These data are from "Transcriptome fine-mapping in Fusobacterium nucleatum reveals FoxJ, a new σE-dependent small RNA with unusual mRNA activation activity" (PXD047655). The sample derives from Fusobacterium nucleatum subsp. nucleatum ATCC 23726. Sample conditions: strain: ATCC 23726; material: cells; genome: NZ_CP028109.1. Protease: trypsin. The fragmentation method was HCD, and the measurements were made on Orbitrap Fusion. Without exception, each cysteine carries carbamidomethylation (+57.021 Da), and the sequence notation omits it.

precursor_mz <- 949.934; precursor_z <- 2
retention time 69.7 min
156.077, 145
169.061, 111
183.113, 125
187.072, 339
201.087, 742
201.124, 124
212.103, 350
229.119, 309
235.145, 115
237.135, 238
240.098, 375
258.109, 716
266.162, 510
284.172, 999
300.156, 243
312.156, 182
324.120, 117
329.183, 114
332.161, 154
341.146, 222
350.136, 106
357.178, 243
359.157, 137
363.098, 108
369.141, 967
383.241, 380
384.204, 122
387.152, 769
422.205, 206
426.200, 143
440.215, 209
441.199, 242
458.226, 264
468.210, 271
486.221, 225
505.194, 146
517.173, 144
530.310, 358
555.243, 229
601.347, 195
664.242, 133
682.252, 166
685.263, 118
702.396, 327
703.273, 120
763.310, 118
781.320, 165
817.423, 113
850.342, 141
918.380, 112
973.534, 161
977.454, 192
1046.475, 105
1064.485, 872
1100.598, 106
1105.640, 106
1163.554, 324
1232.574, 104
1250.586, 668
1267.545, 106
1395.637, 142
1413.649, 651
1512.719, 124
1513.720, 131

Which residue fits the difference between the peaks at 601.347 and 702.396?
Observed 101.049, residue mass 101.048, matched to threonine (T).

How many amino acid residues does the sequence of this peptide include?
Number of residues: 17.

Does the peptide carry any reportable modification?
Modifications to report: none.

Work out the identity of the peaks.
{"169.061": "b2-H2O", "187.072": "b2", "201.087": "internal-AE", "201.124": "internal-EV-CO", "229.119": "internal-EV", "237.135": "internal-VH", "240.098": "b3-H2O", "258.109": "b3", "266.162": "y2-H2O", "284.172": "y2", "300.156": "internal-AEV", "357.178": "internal-GAEV", "359.157": "a4", "363.098": "internal-SCD", "369.141": "b4-H2O", "383.241": "y3", "384.204": "internal-FVH", "387.152": "b4", "458.226": "a5", "468.210": "b5-H2O", "486.221": "b5", "530.310": "y4", "601.347": "y5", "702.396": "y6", "817.423": "y7", "977.454": "y8", "1046.475": "y9-H2O", "1064.485": "y9", "1163.554": "y10", "1232.574": "y11-H2O", "1250.586": "y11", "1395.637": "y12-H2O", "1413.649": "y12", "1512.719": "y13", "1513.720": "y13 isotope"}

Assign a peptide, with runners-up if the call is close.
- EGAEVYSVSCDTAFVHK: 0.99

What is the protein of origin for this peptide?
Alkyl hydroperoxide reductase C (ahpC, D5RDF0), residues 66 to 82.

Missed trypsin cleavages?
Missed cleavages: none.